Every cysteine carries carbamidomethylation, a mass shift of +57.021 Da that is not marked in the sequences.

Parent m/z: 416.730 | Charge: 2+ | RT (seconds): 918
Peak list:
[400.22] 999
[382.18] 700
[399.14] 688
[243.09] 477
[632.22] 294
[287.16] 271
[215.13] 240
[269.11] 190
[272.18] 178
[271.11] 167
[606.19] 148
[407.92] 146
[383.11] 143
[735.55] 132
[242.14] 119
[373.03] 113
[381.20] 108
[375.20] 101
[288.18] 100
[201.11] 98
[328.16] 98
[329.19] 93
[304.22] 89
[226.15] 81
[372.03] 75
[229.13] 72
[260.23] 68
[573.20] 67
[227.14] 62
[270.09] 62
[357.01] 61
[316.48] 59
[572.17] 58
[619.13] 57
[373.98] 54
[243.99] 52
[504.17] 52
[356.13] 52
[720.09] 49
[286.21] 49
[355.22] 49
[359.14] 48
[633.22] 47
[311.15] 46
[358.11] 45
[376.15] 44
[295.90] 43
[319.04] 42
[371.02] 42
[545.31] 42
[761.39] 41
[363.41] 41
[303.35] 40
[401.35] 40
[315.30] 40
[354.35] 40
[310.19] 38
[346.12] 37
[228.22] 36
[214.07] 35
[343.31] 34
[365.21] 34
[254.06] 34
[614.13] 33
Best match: AESERLK
Reliability: 60%
Observed mass: 831.445 Da
Peak annotations: [(201.11, "b_2"), (242.14, "y_2-H2O"), (243.09, "y_2-NH3"), (287.16, "b_5++"), (381.20, "y_6++"), (399.14, "b_4-H2O"), (407.92, "precursor-H2O++"), (573.20, "b_5"), (632.22, "y_5"), (633.22, "y_5 iso1"), (761.39, "y_6")]

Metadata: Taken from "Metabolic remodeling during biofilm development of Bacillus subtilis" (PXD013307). The sample analysed here came from Bacillus subtilis subsp. subtilis NCIB 3610 = ATCC 6051 = DSM 10. Sample conditions: strain: NCIB 3610; material: pellicle biofilm cells; time: 28 h. Digestion protease: trypsin. Fragmentation method: HCD. Low-resolution MS/MS; allow 0.5 m/z on fragment masses.